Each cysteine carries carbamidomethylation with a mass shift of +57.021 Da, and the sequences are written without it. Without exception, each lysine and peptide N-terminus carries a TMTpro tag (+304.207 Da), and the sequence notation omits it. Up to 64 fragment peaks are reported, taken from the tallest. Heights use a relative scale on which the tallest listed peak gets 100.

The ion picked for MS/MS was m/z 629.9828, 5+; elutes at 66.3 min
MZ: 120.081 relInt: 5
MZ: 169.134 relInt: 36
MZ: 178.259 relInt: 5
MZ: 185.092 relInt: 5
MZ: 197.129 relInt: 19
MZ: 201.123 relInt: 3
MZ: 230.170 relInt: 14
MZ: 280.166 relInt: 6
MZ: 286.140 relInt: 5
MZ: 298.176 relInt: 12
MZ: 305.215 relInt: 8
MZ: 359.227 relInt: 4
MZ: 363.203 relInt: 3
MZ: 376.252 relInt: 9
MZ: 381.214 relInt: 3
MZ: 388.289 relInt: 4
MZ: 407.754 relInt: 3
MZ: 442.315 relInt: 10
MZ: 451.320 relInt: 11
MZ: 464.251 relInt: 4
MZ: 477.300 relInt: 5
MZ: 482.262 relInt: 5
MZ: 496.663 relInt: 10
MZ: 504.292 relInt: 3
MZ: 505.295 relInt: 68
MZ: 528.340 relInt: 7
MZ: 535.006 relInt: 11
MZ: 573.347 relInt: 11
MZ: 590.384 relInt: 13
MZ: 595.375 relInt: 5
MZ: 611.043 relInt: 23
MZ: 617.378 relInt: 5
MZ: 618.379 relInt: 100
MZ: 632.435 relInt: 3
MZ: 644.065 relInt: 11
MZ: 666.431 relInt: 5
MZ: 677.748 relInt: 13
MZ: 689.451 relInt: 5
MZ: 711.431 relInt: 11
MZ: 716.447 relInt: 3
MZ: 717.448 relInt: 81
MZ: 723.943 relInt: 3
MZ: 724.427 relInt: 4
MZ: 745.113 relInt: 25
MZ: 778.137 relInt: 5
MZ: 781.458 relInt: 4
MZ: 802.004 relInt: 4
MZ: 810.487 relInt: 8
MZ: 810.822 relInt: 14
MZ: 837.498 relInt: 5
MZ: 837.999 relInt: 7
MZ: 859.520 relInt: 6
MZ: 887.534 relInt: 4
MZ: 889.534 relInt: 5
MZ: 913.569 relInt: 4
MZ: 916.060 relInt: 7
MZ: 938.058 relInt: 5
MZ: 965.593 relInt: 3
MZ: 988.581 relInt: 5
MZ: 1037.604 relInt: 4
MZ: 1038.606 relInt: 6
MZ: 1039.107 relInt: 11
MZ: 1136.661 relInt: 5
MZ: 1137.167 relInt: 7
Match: AEIVPVTTTVLDDKGDKK, 99%
Modifications: only the fixed ones
Molecular formula: C116[13C]28H245N25[15N]8O42
Theoretical neutral mass: 3144.8752 Da
Precursor mass error: +0.8 ppm
Cleavages seen: 16 of 17
From protein: 3-ketoacyl-CoA thiolase A, peroxisomal (Acaa1a, Q921H8)
Organism: Mus musculus
Observed mass: 3144.878 Da
Residues the ladder does not order: G15-D16
Peak assignments:
  451.320 y1
  442.315 y2²⁺
  528.340 y4²⁺
  496.663 y5³⁺
  802.004 y6²⁺
  535.006 y6³⁺
  859.520 y7²⁺
  573.347 y7³⁺
  916.060 y8²⁺
  611.043 y8³⁺
  965.593 y9²⁺
  644.065 y9³⁺
  677.748 y10³⁺
  711.431 y11³⁺
  745.113 y12³⁺
  778.137 y13³⁺
  810.487 y14³⁺
  376.252 b1
  505.295 b2
  618.379 b3
  717.448 b4
  913.569 b6
  1037.604 b14-NH3²⁺
  477.300 a2
  590.384 a3
  689.451 a4
  169.134 internal-VP-CO
  197.129 internal-VP
  201.123 internal-VT
  280.166 internal-PVT-H2O
  298.176 internal-PVT
  305.215 whole tag
  810.822 y14³⁺ M+1

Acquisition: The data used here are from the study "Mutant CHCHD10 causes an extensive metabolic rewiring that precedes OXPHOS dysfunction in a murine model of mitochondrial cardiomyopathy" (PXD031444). The sample analysed here came from Mus musculus. Conditions of this sample: material: heart. Digestion was done with trypsin. Acquisition details: instrument Orbitrap Fusion Lumos, fragmentation HCD.